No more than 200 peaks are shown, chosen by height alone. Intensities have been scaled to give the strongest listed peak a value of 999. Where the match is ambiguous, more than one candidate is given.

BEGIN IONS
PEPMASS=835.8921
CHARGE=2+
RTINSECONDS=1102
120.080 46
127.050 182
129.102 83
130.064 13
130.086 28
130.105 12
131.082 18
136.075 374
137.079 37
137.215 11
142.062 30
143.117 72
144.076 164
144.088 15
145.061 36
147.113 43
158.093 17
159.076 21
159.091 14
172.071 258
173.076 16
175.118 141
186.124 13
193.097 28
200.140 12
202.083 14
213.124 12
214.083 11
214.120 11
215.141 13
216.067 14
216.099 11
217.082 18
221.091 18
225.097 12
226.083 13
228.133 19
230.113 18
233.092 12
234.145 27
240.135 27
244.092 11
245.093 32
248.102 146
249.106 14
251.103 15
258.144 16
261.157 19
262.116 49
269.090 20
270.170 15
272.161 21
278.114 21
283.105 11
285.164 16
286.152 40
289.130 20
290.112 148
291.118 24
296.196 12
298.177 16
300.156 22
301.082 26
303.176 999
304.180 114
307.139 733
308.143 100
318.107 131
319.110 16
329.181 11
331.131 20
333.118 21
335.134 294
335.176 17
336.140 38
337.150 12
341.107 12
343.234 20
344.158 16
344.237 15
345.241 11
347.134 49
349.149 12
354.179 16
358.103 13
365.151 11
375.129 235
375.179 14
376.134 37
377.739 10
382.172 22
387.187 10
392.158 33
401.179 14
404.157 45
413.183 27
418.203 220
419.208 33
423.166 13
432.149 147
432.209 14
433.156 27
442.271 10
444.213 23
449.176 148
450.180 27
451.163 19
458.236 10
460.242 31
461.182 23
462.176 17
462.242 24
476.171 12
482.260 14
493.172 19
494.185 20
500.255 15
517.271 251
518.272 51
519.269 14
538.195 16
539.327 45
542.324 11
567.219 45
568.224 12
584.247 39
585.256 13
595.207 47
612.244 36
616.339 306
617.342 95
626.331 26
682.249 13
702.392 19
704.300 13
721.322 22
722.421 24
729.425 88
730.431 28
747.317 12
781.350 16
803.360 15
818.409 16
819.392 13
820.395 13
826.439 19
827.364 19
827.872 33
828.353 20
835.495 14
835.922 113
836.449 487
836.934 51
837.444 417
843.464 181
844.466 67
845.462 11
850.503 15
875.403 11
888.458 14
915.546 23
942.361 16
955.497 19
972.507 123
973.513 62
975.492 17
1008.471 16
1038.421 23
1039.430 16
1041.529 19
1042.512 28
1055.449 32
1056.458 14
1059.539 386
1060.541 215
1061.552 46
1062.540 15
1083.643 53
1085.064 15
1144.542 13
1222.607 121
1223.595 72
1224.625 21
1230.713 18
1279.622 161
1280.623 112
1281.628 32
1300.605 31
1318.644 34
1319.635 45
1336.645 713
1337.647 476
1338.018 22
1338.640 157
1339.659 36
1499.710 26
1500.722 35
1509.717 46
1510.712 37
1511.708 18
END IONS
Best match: [+57.0215]-NYGGYSENIVVDQR, probability 45%
Precursor neutral mass: 1669.770 Da
Peak annotations: 303.176 y2 | 307.139 a2 | 1336.645 y12 | 1337.647 y12+i | 1059.539 y9 | 136.075 imm. Y | 616.339 y5 | 335.134 b2 | 172.071 b1 | 517.271 y4 | 375.129 b3-17 | 418.203 y3 | 1060.541 y9+i | 843.464 y7 | 144.076 a1 | 1279.622 y11 | 1338.640 y12+2i | 449.176 b4 | 432.149 b4-17 | 175.118 y1 | 318.107 b2-17 | 972.507 y8 | 1222.607 y10 | 304.180 y2+i | 1280.623 y11+i | 308.143 a2+i | 617.342 y5+i | 729.425 y6 | 844.466 y7+i | 973.513 y8+i | 518.272 y4+i | 595.207 b5-17 | 1061.552 y9+2i | 286.152 y2-17 | 584.247 a5 | 336.140 b2+i | 137.079 imm. Y+i | 376.134 b3-17+i | 612.244 b5 | 1500.722 y13+i | 1318.644 y12-18 | 392.158 b3 | 419.208 y3+i | 1281.628 y11+2i | 1055.449 b9 | 730.431 y6+i | 193.097 internal YG-28 | 1042.512 y9-17 | 433.156 b4-17+i | 450.180 b4+i | 1499.710 y13 | 1038.421 b9-17 | 278.114 internal YGG | 494.185 internal YSEN | 1041.529 y9-18 | 228.133 internal NI | 826.439 y7-17 | 217.082 internal SE | 221.091 internal YG | 158.093 y1-17 | 1039.430 b9-17+i | 173.076 b1+i | 319.110 b2-17+i | 285.164 y2-18 | 942.361 b8 | 251.103 internal YS | 1056.458 b9+i | 401.179 y3-17 | 682.249 b6-17 | 226.083 internal EN-18 | 585.256 a5+i | 200.140 internal NI-28 | 233.092 internal YS-18 | 845.462 y7+2i | 216.099 internal EN-28 | 244.092 internal EN

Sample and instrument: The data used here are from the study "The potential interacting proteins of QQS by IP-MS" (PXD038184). Sampled organism(s): Arabidopsis thaliana. The study looks for proteins that interact with QQS during Arabidopsis pollen development. Anther proteins from wild type and from plants overexpressing tagged QQS (35S:QQS-Flag or 35S:QQS-GFP) at flower stages 12-15 were immunoprecipitated with anti-Flag or GFP-Trap beads and analysed by mass spectrometry. The proteins were cleaved with trypsin. These are HCD spectra acquired on LTQ.